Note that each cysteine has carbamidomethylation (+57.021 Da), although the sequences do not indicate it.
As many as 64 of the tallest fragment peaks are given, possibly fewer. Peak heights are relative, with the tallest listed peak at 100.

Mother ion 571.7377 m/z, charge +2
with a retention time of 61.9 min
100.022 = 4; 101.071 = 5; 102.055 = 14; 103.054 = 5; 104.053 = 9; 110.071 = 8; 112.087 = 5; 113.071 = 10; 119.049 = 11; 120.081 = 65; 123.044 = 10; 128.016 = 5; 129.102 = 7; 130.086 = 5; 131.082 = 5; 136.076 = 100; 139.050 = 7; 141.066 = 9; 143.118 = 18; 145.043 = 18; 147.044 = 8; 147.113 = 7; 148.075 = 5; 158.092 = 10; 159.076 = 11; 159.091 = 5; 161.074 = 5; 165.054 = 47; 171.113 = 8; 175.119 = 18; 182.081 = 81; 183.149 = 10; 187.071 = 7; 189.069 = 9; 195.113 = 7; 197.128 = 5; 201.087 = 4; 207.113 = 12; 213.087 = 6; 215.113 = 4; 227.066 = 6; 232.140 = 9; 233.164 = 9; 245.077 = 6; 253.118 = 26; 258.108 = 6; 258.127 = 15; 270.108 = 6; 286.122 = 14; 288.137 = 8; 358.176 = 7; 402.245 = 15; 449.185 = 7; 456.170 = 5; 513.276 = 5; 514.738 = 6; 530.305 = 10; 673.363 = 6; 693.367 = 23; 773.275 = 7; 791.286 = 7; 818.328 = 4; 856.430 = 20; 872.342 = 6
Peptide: GTEDAEGMVAY
Conf.: likely
Peaks accounted for:
m/z 102.055: Imm-E
m/z 104.053: Imm-M
m/z 131.082: a2
m/z 136.076: Imm-Y
m/z 141.066: b2-H2O
m/z 159.076: b2
m/z 182.081: y1
m/z 253.118: y2
m/z 258.108: internal-AEG
m/z 270.108: b3-H2O
m/z 288.137: internal-GMV
m/z 456.170: b5-H2O
m/z 773.275: b8-H2O
m/z 791.286: b8
m/z 872.342: b9-H2O

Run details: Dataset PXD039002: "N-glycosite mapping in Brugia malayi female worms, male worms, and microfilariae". The sample was prepared from Brugia malayi. Sample details: material: microfilariae; time: microfilariae; treatment: PNGase F deglycosylation in 18O water; extract: total tryptic peptides (no enrichment). The sample was digested using trypsin. For these measurements the instrument was Q Exactive and fragmentation was done by HCD.